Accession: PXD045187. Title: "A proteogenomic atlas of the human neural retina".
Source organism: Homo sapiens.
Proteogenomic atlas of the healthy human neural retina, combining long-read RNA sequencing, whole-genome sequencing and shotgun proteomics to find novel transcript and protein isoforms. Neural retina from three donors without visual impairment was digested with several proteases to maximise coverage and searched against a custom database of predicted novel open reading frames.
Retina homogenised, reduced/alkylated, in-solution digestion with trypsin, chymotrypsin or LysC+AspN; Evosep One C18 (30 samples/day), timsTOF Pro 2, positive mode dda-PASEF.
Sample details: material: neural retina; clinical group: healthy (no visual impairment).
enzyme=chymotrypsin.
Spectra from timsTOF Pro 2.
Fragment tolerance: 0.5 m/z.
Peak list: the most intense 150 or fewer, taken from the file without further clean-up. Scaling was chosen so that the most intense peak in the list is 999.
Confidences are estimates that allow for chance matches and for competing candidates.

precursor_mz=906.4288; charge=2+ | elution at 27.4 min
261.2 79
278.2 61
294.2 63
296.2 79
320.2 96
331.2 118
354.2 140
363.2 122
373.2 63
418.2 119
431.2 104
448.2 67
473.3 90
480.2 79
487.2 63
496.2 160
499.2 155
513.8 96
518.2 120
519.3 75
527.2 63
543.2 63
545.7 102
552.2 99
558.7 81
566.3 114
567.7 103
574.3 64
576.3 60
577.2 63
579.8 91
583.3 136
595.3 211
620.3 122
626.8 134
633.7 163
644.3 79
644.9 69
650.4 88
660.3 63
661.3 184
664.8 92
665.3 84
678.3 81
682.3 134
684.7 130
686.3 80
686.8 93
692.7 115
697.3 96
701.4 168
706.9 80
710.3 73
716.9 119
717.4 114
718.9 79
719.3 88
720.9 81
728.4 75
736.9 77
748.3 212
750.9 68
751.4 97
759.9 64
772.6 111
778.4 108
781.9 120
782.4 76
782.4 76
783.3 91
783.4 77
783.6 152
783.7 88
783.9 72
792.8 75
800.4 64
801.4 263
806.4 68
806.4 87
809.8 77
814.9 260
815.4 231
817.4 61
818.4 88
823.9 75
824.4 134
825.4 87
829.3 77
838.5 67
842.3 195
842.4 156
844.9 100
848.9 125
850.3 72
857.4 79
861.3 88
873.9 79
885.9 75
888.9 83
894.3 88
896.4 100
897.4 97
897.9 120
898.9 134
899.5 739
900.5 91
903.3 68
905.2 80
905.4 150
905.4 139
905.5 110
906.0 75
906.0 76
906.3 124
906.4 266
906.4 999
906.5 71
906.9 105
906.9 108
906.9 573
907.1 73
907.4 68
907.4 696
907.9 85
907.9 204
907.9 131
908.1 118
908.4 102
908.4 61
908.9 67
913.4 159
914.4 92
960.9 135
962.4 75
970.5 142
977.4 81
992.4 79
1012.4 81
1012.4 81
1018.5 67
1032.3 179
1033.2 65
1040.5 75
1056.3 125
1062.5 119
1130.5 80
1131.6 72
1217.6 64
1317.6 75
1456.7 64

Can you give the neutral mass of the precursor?
Result 1810.843 Da; calc: (m/z − 1.00728) × 2.

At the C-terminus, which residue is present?
Phenylalanine, F.

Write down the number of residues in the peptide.
16 amino acid residues.

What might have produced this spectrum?
RSINTEVVAC(+57.02)SVDSQF
ID confidence: 99%
Next best: none in contention

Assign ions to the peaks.
y2 (294.2), y4 (496.2), y5 (595.3), y6 (682.3), y7 (842.3), y8 (913.4), y9 (1012.4), b6 (701.4), b7 (800.4), b8 (899.5), b9 (970.5), b10 (1130.5), b11 (1217.6), y3-H2O (363.2), y6-NH3 (665.3), b7-H2O (782.4), b7-NH3 (783.4), b15-H2O 2+ (814.9), b8 iso1 (900.5), y8 iso1 (914.4), b10 iso1 (1131.6)

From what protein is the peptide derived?
Peroxiredoxin-4 (PRDX4, Q13162), residues 139 to 154.